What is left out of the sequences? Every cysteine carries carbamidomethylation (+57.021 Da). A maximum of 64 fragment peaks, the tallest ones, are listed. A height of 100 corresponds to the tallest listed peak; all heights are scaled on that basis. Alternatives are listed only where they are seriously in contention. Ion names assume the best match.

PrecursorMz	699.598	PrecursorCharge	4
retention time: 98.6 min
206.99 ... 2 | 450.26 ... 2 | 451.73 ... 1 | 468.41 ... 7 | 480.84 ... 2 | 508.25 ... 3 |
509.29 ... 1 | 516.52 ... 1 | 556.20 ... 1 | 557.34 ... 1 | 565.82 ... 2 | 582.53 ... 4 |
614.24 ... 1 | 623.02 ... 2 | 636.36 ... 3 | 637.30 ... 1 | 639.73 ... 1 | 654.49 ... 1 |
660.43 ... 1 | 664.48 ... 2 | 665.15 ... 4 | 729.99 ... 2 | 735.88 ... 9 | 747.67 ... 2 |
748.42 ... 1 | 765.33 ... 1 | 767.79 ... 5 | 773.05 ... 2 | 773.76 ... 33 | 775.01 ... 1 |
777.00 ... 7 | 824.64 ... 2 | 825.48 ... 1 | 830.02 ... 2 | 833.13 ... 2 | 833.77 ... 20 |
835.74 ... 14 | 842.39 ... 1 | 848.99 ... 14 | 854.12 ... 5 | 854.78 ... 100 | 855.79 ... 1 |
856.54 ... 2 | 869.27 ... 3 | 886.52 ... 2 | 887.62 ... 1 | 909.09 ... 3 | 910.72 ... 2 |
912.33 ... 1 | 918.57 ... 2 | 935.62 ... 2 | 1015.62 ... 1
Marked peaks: y8²⁺ (468.41), b8²⁺ (480.84), y4 (508.25), y4+i (509.29), y10²⁺ (582.53), y5 (636.36), y5+i (637.30), y20³⁺ (735.88), y21³⁺ (773.76), y15²⁺ (833.77), y22³⁺ (835.74), y23³⁺ (854.78), y16²⁺ (869.27), y24³⁺ (909.09)
Possible peptides:
- AYGWNIVRVANGDTDLDGIEKGFRE - firm
Modifications: none | Calculated mass: 2794.3675 Da | Bond coverage: 12 of 24 | Taxon: Schizosaccharomyces pombe

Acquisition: The material is from Schizosaccharomyces pombe OY26. Sample conditions: strain: oy26; material: whole cell lysate; extract: in-gel digest with GluC. The peptides result from digestion with Glu-C. Spectra were recorded on LTQ Orbitrap Elite using CID fragmentation. Expect fragment mass errors of up to 0.5 m/z.